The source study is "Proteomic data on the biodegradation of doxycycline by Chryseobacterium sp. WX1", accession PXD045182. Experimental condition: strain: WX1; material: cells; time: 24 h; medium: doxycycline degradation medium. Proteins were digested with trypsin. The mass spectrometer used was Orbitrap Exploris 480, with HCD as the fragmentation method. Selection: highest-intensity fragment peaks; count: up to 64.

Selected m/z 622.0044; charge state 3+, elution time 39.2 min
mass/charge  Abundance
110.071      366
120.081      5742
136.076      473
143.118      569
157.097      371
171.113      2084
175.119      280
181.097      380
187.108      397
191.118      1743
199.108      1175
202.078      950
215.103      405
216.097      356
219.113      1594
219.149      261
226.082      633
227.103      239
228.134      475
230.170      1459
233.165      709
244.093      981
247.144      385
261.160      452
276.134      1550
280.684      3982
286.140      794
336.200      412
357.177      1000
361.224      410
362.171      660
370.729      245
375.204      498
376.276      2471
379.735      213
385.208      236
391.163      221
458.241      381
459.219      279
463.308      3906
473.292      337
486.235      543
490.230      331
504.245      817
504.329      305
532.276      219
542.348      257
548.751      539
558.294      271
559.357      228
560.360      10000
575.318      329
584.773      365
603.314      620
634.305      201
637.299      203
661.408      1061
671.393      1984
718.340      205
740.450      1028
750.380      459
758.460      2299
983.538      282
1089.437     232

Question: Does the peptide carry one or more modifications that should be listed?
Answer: Yes. What should be reported: a TMT 6/10/11-plex tag on K15.

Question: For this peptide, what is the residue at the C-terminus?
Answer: K, that is, lysine.

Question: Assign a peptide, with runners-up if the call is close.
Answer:
* FAGLDVFINEPTPSK(+229.16) (99%)

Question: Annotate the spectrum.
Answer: 120.081 = Imm-F, 143.118 = int GL-28, 171.113 = int GL, 181.097 = int PT-18, 187.108 = int DV-28, 191.118 = a2, 199.108 = int PT, 215.103 = int DV, 216.097 = int NE-28, 219.113 = b2, 219.149 = int VF-28, 226.082 = int NE-18, 227.103 = int EP, 228.134 = int IN, 230.170 = whole tag, 233.165 = int FI-28, 244.093 = int NE, 247.144 = int VF, 261.160 = int FI, 276.134 = b3, 280.684 = y3^2, 286.140 = int GLD, 357.177 = int INE, 362.171 = int DVF, 370.729 = y5-18^2, 375.204 = int FIN, 376.276 = y1, 379.735 = y5^2, 385.208 = int GLDV, 463.308 = y2, 486.235 = b5-18, 504.245 = b5, 542.348 = y3-18, 560.360 = y3, 575.318 = a6, 603.314 = b6, 661.408 = y4, 740.450 = y5-18, 750.380 = b7, 758.460 = y5, 983.538 = y7-18